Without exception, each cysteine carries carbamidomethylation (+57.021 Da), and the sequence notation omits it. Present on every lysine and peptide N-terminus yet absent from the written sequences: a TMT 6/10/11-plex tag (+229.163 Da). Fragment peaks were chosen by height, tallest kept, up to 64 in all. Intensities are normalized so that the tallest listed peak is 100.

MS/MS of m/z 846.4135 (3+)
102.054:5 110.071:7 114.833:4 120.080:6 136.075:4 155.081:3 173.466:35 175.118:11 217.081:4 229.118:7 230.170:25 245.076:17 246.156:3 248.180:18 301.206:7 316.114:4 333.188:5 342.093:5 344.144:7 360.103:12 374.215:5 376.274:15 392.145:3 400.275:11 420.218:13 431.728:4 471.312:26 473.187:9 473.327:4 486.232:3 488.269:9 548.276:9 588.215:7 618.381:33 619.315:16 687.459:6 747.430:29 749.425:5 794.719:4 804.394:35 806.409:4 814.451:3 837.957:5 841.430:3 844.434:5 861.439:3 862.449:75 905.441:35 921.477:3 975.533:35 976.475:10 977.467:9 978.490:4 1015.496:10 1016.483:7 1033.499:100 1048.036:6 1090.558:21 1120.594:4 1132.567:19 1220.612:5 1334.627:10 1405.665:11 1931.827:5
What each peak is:
y1 +R: 175.118
y2 +A: 246.156
y3 +S: 333.188
y4 +S: 420.218
y5 +Q: 548.276
y6 +A: 619.315
y8 +GQ: 804.394
y9 +T: 905.441
y10 +A: 976.475
y11 +G: 1033.499
y12 +V: 1132.567
b1 +A: 301.206
b2 +V: 400.275
b3 +A: 471.312
b4 +F: 618.381
b6 +ED: 862.449
b7 +L: 975.533
b8 +D: 1090.558
b10 +ED: 1334.627
b11 +A: 1405.665
y11-H2O: 1015.496
y11-NH3: 1016.483
b6-H2O: 844.434
int. ED-CO: 217.081
int. DL: 229.118
int. ED: 245.076
int. EDA: 316.114
int. DED-H2O: 342.093
int. DLD: 344.144
int. DED: 360.103
int. FED: 392.145
int. EDLD: 473.187
imm E: 102.054
imm F: 120.080
intact tag: 230.170
Call: AVAFEDLDEDAVGATGQAQSSAR, 0.99
Chemical formula: C103[13C]4H170N29[15N]O41 | Theoretical neutral mass: 2536.2244 Da | Intensity explained: 74% | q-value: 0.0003 | Source protein: Dynein heavy chain, cytoplasmic (CTHT_0038920, G0S3U5) | Residues: 2460-2482 | Taxon: Chaetomium thermophilum | Observed mass: 2536.219 Da | Residues whose order the peaks leave open: E5-D6, E9-D10, G16-Q17

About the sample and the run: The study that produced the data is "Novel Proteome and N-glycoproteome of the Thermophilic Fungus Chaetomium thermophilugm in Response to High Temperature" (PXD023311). This one is from Thermochaetoides thermophila. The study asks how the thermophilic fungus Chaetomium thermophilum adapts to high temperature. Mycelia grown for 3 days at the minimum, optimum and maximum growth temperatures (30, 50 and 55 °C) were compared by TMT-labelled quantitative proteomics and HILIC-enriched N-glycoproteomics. Recorded for this sample: strain: CGMCC 3.17990; material: mycelium; medium: CCM medium; time: 3 days growth; temperature: 30, 50 and 55 °C mixed in one TMT set; fraction: 1. The sample was digested using trypsin. Tandem mass spectra were obtained on Q Exactive Plus by means of HCD fragmentation.